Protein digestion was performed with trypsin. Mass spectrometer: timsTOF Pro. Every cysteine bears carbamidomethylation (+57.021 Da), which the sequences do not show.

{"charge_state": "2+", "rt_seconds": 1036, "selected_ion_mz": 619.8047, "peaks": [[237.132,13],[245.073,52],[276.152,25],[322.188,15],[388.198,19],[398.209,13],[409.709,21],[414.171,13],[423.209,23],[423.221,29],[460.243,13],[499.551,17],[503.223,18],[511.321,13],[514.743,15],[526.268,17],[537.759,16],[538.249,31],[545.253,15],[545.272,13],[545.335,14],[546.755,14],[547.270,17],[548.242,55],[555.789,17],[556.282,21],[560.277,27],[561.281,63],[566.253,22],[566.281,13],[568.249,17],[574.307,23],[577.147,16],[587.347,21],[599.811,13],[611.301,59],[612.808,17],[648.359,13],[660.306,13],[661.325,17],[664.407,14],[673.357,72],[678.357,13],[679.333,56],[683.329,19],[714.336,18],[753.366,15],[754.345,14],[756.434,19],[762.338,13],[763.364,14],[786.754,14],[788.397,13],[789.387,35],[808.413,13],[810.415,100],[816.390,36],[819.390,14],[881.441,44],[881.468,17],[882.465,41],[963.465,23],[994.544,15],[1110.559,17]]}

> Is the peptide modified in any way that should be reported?
The answer is no.

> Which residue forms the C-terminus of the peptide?
K, lysine.

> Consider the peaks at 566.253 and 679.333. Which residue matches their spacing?
The gap comes to 113.080. The residue that fits is leucine or isoleucine (L/I), residue mass 113.084.

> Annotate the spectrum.
y2 276.15 | y3 423.22 | y4 560.28 | y5 673.36 | y6 810.42 | y7 881.47 | y8 994.54 | b2 245.07 | b5 566.25 | b6 679.33 | b7 816.39 | b8 963.47 | b9++ 546.76 | b5-H2O 548.24 | b6-H2O 661.33 | b9-H2O++ 537.76 | a7 788.40 | prec-NH3++ 611.30 | int(HFE) 414.17

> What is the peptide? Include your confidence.
1. EDLAHLHFEK (prob. 99%)

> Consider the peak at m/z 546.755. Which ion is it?
m/z 546.755: b9++, the first 9 residues (EDLAHLHFE), charge 2+.

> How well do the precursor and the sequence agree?
Taking 619.8118 as the calculated m/z, the error equals -11.5 ppm.

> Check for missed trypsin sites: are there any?
None present.